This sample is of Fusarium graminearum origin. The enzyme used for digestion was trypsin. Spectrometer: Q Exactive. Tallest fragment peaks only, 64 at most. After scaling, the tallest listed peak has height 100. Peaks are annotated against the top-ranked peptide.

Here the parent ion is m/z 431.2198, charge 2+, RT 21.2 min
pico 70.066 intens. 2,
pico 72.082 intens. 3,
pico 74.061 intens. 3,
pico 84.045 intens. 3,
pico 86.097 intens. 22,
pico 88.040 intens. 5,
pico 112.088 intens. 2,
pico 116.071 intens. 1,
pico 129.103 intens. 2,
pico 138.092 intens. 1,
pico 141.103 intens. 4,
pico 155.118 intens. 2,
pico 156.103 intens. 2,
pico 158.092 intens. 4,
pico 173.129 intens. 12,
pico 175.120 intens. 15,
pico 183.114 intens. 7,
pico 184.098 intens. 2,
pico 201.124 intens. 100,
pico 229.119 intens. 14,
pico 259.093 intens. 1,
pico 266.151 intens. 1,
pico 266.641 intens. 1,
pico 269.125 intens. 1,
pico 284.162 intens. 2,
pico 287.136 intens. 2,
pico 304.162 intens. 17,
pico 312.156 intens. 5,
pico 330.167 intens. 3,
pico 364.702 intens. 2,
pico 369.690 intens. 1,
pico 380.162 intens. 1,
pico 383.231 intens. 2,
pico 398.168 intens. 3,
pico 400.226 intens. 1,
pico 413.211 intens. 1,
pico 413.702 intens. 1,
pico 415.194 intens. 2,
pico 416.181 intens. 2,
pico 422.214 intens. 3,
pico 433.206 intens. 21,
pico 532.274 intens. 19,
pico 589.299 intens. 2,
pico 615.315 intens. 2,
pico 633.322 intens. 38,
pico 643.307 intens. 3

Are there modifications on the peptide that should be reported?
No reportable modification.

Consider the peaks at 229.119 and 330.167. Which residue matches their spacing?
Here the gap is 101.048, a match for threonine (T) with its residue mass of 101.048.

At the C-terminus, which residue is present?
It is arginine (R).

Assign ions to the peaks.
72.082 imm. V, 74.061 imm. T, 84.045 imm. E-H2O, 86.097 imm. L/I, 88.040 a1, 112.088 imm. R-NH3, 158.092 y1-NH3, 175.120 y1, 201.124 a2, 229.119 b2, 259.093 internal EE, 266.641 y4^2, 287.136 y2-NH3, 304.162 y2, 312.156 b3-H2O, 330.167 b3, 364.702 y6-H2O^2, 415.194 y3-H2O, 416.181 y3-NH3, 422.214 prec-H2O^2, 433.206 y3, 532.274 y4, 615.315 y5-H2O, 633.322 y5

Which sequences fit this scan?
DLTVEER
How sure: 99%

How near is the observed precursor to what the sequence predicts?
Error +1.3 ppm vs. calculated m/z 431.2193.